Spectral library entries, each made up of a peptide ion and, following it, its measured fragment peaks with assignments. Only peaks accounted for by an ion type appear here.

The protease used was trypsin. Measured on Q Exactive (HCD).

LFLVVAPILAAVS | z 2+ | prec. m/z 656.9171
mz:120.081 ab:44.5 [imm F]
mz:205.118 ab:28.3 [y2]
mz:233.165 ab:60.4 [a2]
mz:242.149 ab:8.9 [internal-AAV]
mz:258.144 ab:7.2 [y3-H2O]
mz:261.159 ab:100.0 [b2]
mz:312.226 ab:4.3 [internal-LVV]
mz:324.228 ab:15.2 [internal-PIL]
mz:360.229 ab:7.9 [internal-FLV]
mz:374.243 ab:46.8 [b3]
mz:395.263 ab:17.2 [internal-APIL]
mz:459.299 ab:4.3 [internal-FLVV]
mz:466.300 ab:29.5 [internal-PILAA]
mz:473.314 ab:18.8 [b4]
mz:565.370 ab:27.1 [internal-PILAAV]
mz:572.381 ab:12.7 [b5]
mz:643.418 ab:16.4 [b6]
mz:670.412 ab:7.6 [y7]
mz:853.553 ab:35.5 [b8]
mz:966.635 ab:17.0 [b9]
mz:1108.713 ab:4.3 [b11]
Match probability: 99%